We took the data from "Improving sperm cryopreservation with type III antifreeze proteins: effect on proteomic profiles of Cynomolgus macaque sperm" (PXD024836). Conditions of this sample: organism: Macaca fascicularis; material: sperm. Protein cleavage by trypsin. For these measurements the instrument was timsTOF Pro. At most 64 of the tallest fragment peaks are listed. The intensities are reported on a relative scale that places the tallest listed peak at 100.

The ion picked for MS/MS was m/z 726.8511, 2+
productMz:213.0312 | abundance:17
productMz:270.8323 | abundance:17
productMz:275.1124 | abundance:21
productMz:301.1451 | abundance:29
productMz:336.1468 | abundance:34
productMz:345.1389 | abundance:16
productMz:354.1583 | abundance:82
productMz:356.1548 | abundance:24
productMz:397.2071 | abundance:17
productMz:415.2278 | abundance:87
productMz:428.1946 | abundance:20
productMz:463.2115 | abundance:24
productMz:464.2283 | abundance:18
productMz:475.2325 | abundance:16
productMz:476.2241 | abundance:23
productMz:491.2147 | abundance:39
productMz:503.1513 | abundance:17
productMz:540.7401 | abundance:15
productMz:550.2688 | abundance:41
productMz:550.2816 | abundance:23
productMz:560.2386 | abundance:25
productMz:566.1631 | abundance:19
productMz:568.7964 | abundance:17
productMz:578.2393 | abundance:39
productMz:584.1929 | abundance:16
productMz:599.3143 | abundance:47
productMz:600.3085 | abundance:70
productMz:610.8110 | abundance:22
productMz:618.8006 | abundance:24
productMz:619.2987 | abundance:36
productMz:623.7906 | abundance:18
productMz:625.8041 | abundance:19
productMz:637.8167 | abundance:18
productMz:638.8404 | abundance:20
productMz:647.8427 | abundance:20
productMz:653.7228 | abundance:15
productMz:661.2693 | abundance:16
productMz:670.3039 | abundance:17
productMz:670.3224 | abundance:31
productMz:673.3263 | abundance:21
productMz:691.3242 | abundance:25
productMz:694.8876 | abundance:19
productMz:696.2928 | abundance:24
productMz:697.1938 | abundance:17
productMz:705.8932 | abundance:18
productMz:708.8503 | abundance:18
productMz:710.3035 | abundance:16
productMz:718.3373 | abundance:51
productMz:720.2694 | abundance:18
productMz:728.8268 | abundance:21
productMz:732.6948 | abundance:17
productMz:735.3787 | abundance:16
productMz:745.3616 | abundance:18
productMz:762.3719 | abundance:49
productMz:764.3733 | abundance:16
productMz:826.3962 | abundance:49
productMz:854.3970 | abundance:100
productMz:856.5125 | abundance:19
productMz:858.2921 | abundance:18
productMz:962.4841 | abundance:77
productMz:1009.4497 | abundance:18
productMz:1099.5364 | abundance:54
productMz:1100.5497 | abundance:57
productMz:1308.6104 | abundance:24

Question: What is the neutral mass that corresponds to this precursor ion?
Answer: 1451.688 Da, from (m/z − 1.00728) × 2.

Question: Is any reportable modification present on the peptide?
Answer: No.

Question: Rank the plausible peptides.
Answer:
* CLHHSIYPSPGNK | 99%

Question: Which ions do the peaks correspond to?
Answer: y3-NH3 301.1451; b3-H2O 336.1468; b3 354.1583; internal-SPGN 356.1548; y4 415.2278; b8++ 476.2241; b4 491.2147; y10++ 550.2816; b5-H2O 560.2386; b5 578.2393; y6 599.3143; y11++ 618.8006; y11++ 13C 619.2987; b6-H2O 673.3263; b6 691.3242; prec-NH3++ 718.3373; y7-NH3 745.3616; y7 762.3719; a7 826.3962; b7 854.3970; y9 962.4841; y10 1099.5364